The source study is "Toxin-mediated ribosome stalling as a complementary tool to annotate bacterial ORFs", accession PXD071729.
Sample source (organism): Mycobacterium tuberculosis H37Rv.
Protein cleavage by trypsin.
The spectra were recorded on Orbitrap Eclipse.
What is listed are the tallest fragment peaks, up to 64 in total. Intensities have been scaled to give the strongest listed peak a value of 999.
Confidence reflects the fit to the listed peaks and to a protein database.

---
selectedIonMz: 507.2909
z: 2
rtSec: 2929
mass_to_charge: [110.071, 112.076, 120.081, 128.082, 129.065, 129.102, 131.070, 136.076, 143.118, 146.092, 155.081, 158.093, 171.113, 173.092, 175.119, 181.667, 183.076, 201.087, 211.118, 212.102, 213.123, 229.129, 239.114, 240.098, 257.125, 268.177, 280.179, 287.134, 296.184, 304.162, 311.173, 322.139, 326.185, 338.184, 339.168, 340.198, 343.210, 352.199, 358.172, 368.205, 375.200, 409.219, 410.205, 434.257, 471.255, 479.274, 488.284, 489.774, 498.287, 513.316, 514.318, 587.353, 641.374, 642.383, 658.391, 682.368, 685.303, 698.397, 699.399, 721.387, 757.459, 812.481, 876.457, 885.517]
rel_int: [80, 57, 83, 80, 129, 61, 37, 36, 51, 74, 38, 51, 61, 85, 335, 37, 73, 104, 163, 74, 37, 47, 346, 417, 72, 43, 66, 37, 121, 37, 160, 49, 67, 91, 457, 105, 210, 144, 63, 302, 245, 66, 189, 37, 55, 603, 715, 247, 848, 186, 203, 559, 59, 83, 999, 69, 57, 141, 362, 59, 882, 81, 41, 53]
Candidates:
1. QQVAVLAER (confidence 0.99)
Monoisotopic mass: 1012.5665 Da; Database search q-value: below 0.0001; Taxon: Mycobacterium tuberculosis; Measured neutral mass: 1012.567 Da
Ion assignments: [(143.118, "internal VA-CO"), (158.093, "y1-NH3"), (171.113, "internal VA"), (173.092, "internal AE-CO"), (175.119, "y1"), (183.076, "internal AE-H2O"), (201.087, "internal AE"), (229.129, "a2"), (239.114, "b2-H2O"), (240.098, "b2-NH3"), (257.125, "b2"), (287.134, "y2-NH3"), (304.162, "y2"), (338.184, "b3-H2O"), (339.168, "b3-NH3"), (358.172, "y3-NH3"), (375.200, "y3"), (409.219, "b4-H2O"), (410.205, "b4-NH3"), (434.257, "y8-H2O(2+)"), (471.255, "y4-NH3"), (488.284, "y4"), (498.287, "precursor-H2O(2+)"), (587.353, "y5"), (658.391, "y6"), (757.459, "y7"), (885.517, "y8")]